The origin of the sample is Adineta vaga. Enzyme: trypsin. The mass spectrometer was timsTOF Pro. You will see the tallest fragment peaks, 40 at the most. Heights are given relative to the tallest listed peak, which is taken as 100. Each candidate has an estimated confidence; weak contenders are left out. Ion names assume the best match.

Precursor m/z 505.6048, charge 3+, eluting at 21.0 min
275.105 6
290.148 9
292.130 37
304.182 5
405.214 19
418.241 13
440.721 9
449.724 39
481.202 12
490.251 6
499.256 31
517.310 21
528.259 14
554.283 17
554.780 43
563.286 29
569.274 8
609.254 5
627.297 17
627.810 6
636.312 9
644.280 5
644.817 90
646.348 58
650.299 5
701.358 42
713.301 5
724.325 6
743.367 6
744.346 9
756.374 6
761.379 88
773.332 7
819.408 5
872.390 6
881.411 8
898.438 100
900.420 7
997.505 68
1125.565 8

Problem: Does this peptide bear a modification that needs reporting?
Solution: No, nothing to report.

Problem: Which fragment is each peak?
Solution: 290.148 y2, 418.241 y3, 517.310 y4, 646.348 y5, 761.379 y6, 898.438 y7, 449.724 y7++, 997.505 y8, 499.256 y8++, 1125.565 y9, 563.286 y9++, 644.817 y10++, 701.358 y11++, 743.367 y6-H2O, 744.346 y6-NH3, 881.411 y7-NH3, 440.721 y7-H2O++, 490.251 y8-H2O++, 554.283 y9-H2O++, 292.130 internal YQ, 405.214 internal IYQ, 481.202 internal VHDE, 528.259 internal YQVH

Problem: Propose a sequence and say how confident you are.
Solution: IIYQVHDEVKDR [firm]

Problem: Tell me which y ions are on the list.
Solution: y2, y3, y4, y5, y6, y7, y8, y9, y10 and y11.

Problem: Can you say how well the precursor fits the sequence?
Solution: Referenced to the computed m/z of 505.6036, the error is +2.4 ppm.